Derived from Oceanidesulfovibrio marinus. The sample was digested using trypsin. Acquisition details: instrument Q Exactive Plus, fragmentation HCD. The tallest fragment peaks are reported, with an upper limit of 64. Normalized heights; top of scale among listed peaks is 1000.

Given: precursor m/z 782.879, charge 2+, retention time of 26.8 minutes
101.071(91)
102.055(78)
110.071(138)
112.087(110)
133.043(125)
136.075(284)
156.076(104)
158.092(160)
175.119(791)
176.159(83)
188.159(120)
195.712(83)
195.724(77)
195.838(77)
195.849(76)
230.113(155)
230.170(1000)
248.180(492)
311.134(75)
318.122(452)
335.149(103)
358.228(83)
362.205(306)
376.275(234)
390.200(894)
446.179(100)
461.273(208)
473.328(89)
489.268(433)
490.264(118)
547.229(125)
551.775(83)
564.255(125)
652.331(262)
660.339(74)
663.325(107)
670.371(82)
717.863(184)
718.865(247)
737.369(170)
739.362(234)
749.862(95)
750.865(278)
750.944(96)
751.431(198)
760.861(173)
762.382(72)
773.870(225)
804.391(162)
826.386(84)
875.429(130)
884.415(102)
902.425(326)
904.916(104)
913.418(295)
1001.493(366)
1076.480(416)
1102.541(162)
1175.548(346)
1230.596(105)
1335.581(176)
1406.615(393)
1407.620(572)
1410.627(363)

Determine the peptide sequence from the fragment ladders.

The precursor at m/z 782.879, charge 2+, has a neutral mass of 1563.743 Da.

y series, C-terminal end first, starting from the mass of water plus a proton (19.018):
y1 175.119: +156.101 = R
y2 335.149: +160.030 = C(+57.02)
y4 564.255: +229.106 = tentatively Q + T, order unknown
y5 663.325: +99.070 = V
y6 826.386: +163.061 = Y
y7 913.418: +87.032 = S
y8 1076.480: +163.062 = Y
y9 1175.548: +99.068 = V
From the last y ion to the whole peptide (MH+): 389.20 = C(+57.02) with the terminal +229.16

Take a proton (1.007) as the start and read the b series from the N-terminus:
b1 390.200: +389.193 = C(+57.02) with the terminal +229.16
b2 489.268: +99.068 = V
b3 652.331: +163.063 = Y
b4 739.362: +87.031 = S
b5 902.425: +163.063 = Y
b6 1001.493: +99.068 = V
b7 1102.541: +101.048 = T
b8 1230.596: +128.055 = Q
Interval from the last b ion to the full peptide (MH+ less H2O): 316.14 = tentatively C(+57.02) + R, order unknown

Result: (tmt)-C(cam)VYSYVTQC(cam)R, 1563.738 Da (calculated).

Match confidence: 99%
Matched peaks: y1 175.12, y2 335.15, y4 564.26, y5 663.33, y6 826.39, y7 913.42, y8 1076.48, y9 1175.55, b1 390.20, b2 489.27, b3 652.33, b4 739.36, b5 902.43, b6 1001.49, b7 1102.54, b8 1230.60, y1-NH3 158.09, y2-NH3 318.12, y3-NH3 446.18, y4-NH3 547.23, b5-H2O 884.42, a1 362.21, a2 461.27, precursor-H2O²⁺ 773.87, int. TQ 230.11, Q immonium 101.07, R-NH3 immonium 112.09, C(cam) immonium 133.04, Y immonium 136.08, tag ion 230.17